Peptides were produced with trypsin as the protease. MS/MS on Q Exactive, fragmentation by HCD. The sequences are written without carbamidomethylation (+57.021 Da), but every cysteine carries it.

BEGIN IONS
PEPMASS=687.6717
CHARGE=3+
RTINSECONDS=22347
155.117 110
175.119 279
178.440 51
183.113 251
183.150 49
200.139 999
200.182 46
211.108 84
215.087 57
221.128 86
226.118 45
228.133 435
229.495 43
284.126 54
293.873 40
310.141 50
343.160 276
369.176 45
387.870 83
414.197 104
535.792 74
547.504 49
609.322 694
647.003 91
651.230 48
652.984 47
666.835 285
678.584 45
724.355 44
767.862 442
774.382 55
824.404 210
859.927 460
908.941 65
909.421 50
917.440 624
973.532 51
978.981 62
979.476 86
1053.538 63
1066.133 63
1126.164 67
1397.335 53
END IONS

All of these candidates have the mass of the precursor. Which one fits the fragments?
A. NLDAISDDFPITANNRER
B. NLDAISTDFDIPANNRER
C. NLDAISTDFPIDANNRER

A = NLDAISDDFPITANNRER.

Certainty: 99%
Peak labels: {"y1": 175.12, "a2": 200.14, "b2-NH3": 211.11, "b2": 228.13, "b3": 343.16, "b4": 414.20, "y9 2+": 535.79, "y10 2+": 609.32, "y11 2+": 666.84, "y12 2+": 724.36, "y13 2+": 767.86, "y14 2+": 824.40, "y15 2+": 859.93, "y16 2+": 917.44, "y9-NH3": 1053.54}